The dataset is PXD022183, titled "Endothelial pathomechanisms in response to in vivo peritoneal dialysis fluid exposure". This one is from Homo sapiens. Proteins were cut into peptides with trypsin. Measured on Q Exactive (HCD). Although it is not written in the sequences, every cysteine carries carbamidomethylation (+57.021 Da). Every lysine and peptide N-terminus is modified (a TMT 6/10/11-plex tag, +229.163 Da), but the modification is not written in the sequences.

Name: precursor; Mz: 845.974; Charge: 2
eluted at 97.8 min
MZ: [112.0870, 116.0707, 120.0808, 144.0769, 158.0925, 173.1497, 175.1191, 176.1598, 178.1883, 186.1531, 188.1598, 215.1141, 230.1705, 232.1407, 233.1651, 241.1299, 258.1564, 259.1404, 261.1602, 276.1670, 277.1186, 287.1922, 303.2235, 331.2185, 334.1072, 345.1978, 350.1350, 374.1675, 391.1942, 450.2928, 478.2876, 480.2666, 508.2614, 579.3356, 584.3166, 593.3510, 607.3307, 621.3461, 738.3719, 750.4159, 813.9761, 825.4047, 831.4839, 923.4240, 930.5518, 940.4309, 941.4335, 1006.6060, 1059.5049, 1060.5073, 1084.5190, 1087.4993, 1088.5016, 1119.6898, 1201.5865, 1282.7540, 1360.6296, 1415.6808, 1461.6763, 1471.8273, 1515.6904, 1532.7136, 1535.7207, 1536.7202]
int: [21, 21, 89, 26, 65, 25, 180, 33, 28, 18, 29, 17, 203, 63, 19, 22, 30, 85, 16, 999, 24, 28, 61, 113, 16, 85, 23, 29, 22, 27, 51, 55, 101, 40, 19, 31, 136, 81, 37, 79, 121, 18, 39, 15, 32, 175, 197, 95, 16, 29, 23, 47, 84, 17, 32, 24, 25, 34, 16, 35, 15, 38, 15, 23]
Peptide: DYLPLVLGPTAM(ox)R [99%]
Chemical formula: C74[13C]4H128N17[15N]O21S; Theoretical neutral mass: 1689.9327 Da; Explained intensity: 28%; Backbone bonds with an ion: 6 of 12; Protein match: Myeloperoxidase (MPO, P05164); Protein positions: 461-473; Taxon: Homo sapiens; Neutral mass: 1689.933 Da; Order not fixed by the main ion series: P4-L5, L7-M12
Peaks accounted for:
immonium R-NH3: 112.0870
y1-NH3: 158.0925
y1: 175.1191
cleaved tag: 230.1705
y2-CH4SO: 258.1564
b1: 345.1978
a2: 480.2666
b2: 508.2614
y6-CH4SO: 584.3166
a3: 593.3510
b3: 621.3461
precursor-CH4SO++: 813.9761
b5: 831.4839
b6: 930.5518
y10-CH4SO: 1006.6060
y11-CH4SO: 1119.6898
y12-CH4SO: 1282.7540
Apparently also in the isolation window: TFEMSDFIVDTR (2+), giving y2 276.1670, y3 391.1942, b2 478.2876, b3 607.3307, b4 738.3719, y6 750.4159, b5 825.4047, b6 940.4309, b7 1087.4993